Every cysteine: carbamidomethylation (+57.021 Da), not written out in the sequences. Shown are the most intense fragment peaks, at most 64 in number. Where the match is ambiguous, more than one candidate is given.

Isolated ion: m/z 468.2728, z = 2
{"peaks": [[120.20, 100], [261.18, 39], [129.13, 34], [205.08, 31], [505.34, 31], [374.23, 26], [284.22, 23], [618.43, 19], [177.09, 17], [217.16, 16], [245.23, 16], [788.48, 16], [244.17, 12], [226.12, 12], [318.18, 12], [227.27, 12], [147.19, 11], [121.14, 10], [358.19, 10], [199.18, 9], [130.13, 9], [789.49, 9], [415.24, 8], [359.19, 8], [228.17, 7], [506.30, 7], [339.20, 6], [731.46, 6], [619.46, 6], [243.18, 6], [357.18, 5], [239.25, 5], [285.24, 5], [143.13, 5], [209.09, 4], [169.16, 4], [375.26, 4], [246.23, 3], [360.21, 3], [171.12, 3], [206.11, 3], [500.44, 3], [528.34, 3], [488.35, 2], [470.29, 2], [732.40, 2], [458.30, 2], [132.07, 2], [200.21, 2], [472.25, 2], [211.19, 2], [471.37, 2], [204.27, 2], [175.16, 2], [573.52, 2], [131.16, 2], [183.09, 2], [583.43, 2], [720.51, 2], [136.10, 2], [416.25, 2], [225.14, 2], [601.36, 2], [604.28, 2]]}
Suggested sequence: FGLLMLNK - very strong, 99%
Modified residues: none; Calculated mass: 934.5310 Da; Explained intensity: 47%; Cleavages seen: 7 of 7; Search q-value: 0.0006; Precursor neutral mass: 934.531 Da
Ion assignments: 129.13 y1-H2O; 147.19 y1; 177.09 a2; 205.08 b2; 243.18 y2-H2O; 244.17 y2-NH3; 261.18 y2; 318.18 b3; 374.23 y3; 375.26 y3 13C; 488.35 y4-NH3; 505.34 y4; 506.30 y4 13C; 618.43 y5; 619.46 y5 13C; 731.46 y6; 732.40 y6 13C; 788.48 y7; 789.49 b7

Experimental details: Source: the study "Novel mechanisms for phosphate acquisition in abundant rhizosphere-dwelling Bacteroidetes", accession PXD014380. The sample was obtained from Flavobacterium sp. 316. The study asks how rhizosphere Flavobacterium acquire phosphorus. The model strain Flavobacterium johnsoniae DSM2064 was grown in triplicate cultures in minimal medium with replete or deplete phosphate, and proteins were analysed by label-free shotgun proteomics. Sample details: strain: DSM2064 (UW101); treatment: phosphate deplete; dose: 50 µM KH2PO4; medium: Minimal A medium with glucose. Peptides were produced with trypsin as the protease. Source instrument: Orbitrap Fusion ETD. Low-resolution MS/MS; allow 0.5 m/z on fragment masses.